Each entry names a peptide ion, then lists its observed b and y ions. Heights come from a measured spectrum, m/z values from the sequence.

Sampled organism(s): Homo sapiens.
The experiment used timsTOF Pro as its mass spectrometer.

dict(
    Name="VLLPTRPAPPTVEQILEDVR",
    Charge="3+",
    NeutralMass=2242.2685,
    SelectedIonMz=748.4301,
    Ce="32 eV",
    peaks=[(213.16, 62, "b2+"), (274.19, 31, "y2+"), (389.21, 34, "y3+"), (423.30, 35, "b4+"), (518.26, 9, "y4+"), (631.34, 32, "y5+"), (744.43, 25, "y6+"), (750.43, 41, "b14++"), (848.54, 31, "b8+"), (872.48, 25, "y7+"), (959.52, 100, "y17++"), (1001.53, 31, "y8+"), (1016.07, 38, "y18++"), (1201.64, 28, "y10+"), (1298.70, 34, "y11+"), (1395.75, 20, "y12+")]
)

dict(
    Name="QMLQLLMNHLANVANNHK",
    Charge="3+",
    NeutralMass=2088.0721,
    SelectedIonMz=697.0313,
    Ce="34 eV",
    peaks=[(260.11, 41, "b2+"), (373.19, 34, "b3+"), (398.21, 44, "y3+"), (512.26, 50, "y4+"), (583.29, 37, "y5+"), (616.32, 100, "y11++"), (681.84, 46, "y12++"), (682.36, 22, "y6+"), (738.38, 37, "y13++"), (794.92, 26, "y14++"), (796.41, 39, "y7+"), (858.46, 40, "b7+"), (858.95, 65, "y15++"), (867.44, 34, "y8+"), (915.49, 50, "y16++"), (980.53, 36, "y9+"), (981.01, 52, "y17++"), (1231.63, 33, "y11+")]
)

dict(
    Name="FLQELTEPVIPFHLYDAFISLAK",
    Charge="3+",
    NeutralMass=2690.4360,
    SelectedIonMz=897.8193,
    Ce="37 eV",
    peaks=[(261.16, 48, "b2+"), (389.22, 27, "b3+"), (518.26, 22, "b4+"), (631.34, 37, "b5+"), (732.39, 46, "b6+"), (761.41, 53, "y13++"), (817.95, 64, "y14++"), (861.44, 29, "b7+"), (864.48, 31, "y8+"), (916.01, 73, "y16++"), (958.49, 36, "b8+"), (972.00, 76, "b16++"), (1027.55, 27, "y9+"), (1031.06, 100, "y18++"), (1087.60, 68, "y19++"), (1216.15, 51, "y21++")]
)

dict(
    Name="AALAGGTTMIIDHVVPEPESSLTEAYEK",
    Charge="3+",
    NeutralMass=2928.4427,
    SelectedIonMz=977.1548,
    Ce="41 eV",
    peaks=[(256.17, 19, "b3+"), (327.20, 63, "b4+"), (384.22, 27, "b5+"), (439.22, 24, "y3+"), (441.25, 18, "b6+"), (510.26, 45, "y4+"), (542.29, 23, "b7+"), (626.82, 33, "b13++"), (627.30, 69, "y11++"), (639.30, 13, "y5+"), (643.34, 15, "b8+"), (676.36, 46, "b14++"), (725.89, 29, "b15++"), (740.35, 99, "y6+"), (774.38, 12, "b9+"), (774.42, 42, "b16++"), (789.88, 3, "y14++"), (838.94, 19, "b17++"), (839.41, 30, "y15++"), (853.43, 23, "y7+"), (887.46, 20, "b18++"), (887.47, 23, "b10+"), (907.94, 20, "y16++"), (940.46, 22, "y8+"), (965.46, 28, "y17++"), (1022.00, 24, "y18++"), (1027.49, 24, "y9+"), (1078.54, 26, "y19++"), (1115.58, 38, "b12+"), (1144.06, 16, "y20++"), (1156.54, 29, "y10+"), (1194.59, 28, "y21++"), (1245.11, 23, "y22++"), (1246.12, 16, "b25++"), (1253.59, 26, "y11+"), (1273.62, 45, "y23++"), (1302.13, 100, "y24++"), (1337.65, 16, "y25++"), (1351.70, 18, "b14+"), (1382.63, 3, "y12+"), (1394.19, 25, "y26++"), (1450.77, 21, "b15+"), (1479.68, 48, "y13+"), (1578.75, 19, "y14+")]
)